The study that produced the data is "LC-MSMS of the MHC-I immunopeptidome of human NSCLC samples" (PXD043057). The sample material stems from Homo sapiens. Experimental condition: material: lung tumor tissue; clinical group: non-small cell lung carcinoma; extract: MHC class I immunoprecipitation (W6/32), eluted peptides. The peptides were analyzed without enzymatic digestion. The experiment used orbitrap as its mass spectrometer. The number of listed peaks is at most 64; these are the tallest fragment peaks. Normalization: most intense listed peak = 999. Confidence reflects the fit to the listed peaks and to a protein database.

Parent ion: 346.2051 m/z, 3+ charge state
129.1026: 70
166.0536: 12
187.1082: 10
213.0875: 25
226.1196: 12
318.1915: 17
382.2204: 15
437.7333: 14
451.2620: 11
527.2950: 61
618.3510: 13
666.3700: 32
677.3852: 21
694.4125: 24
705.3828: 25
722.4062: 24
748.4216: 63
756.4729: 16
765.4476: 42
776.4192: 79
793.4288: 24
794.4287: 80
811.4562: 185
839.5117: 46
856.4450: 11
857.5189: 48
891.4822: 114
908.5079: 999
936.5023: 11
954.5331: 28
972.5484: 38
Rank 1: KPQRPRSAP
How sure: confident, 99%
Formula: C44H77N17O12
Precursor error: -0.3 ppm
Intensity explained: 72%
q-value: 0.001
Source protein: F-BAR domain only protein 1 (FCHO1, O14526)
Position in protein: 408-416
Taxon: Homo sapiens
Measured neutral mass: 1035.593 Da
Order not shown by the fragments: Q3-R4, P5-S7, A8-P9
Fragment annotation: 187.1082 -> y2, 226.1196 -> internal PQ, 382.2204 -> internal PQR, 527.2950 -> y5, 666.3700 -> y6-17, 722.4062 -> internal PQRPRS, 793.4288 -> y7-18, 794.4287 -> y7-17, 811.4562 -> y7, 891.4822 -> y8-17, 908.5079 -> y8